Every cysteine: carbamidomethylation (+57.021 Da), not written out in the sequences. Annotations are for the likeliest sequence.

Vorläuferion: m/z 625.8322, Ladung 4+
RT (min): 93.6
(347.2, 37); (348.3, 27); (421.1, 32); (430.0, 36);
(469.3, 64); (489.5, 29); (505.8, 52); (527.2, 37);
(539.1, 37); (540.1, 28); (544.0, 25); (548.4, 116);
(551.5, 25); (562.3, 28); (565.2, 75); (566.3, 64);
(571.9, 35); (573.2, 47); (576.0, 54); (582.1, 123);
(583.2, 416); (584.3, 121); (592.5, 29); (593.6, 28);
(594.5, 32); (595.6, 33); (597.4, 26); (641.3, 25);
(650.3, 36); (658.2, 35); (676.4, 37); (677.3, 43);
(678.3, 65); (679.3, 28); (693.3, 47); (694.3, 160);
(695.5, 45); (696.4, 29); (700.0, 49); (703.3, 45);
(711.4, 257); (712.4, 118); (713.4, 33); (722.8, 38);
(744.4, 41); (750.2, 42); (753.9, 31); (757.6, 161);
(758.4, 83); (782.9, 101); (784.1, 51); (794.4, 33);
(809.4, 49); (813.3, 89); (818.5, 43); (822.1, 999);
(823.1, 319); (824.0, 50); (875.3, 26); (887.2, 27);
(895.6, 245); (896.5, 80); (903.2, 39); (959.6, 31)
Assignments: 469.3 (y4); 583.2 (y5); 711.4 (y6); 757.6 (b14++); 822.1 (b15++); 548.4 (b15+++); 895.6 (b16++); 694.3 (y6-NH3); 782.9 (y13++ or b21+++); 813.3 (b15-H2O++ or b15-NH3++); 584.3 (y5 13C); 695.5 (y6-NH3 13C); 712.4 (y6 13C)
Shortlist:
* LGIQTDDK[Label:13C(6)15N(2)]GHIIVDEFQNTNVK[Label:13C(6)15N(2)] [90%]
Modifications: a heavy SILAC label on K8 and a heavy SILAC label on K22
Calculated mass: 2499.2940 Da
Matched intensity: 55%
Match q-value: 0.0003

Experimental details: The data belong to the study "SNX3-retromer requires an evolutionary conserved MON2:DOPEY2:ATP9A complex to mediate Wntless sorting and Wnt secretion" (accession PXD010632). The sample under study is from Homo sapiens. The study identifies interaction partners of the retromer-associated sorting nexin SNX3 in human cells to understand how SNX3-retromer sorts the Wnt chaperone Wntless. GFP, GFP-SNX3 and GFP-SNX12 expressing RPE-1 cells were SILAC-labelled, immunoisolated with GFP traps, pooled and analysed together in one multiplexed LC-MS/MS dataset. Sample conditions: strain: RPE-1; material: cell lysate; extract: GFP nanotrap immunoprecipitation; silac channels: GFP (light), GFP-SNX3 (medium), GFP-SNX12 (heavy). Protease: trypsin. Fragmentation by CID; spectra measured on LTQ Orbitrap Velos. The fragment scans are low resolution (about ±0.5 m/z).